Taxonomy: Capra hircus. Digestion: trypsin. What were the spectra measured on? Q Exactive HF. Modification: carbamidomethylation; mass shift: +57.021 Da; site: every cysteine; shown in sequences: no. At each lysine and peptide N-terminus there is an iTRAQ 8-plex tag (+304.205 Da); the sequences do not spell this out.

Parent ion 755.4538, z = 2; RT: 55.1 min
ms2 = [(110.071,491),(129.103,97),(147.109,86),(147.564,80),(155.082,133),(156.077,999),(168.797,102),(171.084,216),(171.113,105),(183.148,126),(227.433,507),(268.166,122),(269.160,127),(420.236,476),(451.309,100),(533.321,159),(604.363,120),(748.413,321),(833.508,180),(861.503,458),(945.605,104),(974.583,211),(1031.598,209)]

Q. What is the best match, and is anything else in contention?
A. DIASGLIGPLIH
Reliability: 99%

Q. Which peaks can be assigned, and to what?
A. 110.071 Imm-H; 155.082 internal GP; 156.077 y1; 171.113 internal GL; 268.166 internal IGP; 269.160 y2; 420.236 b1; 533.321 b2; 604.363 b3; 748.413 b5; 833.508 a6; 861.503 b6; 974.583 b7; 1031.598 b8

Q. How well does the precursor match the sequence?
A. Taking 755.4507 as the calculated m/z, the error equals +4.0 ppm.

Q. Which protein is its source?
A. Ceruloplasmin (CP, A0A452EK60), residues 188 to 199 (other genes whose proteins hold it: 6).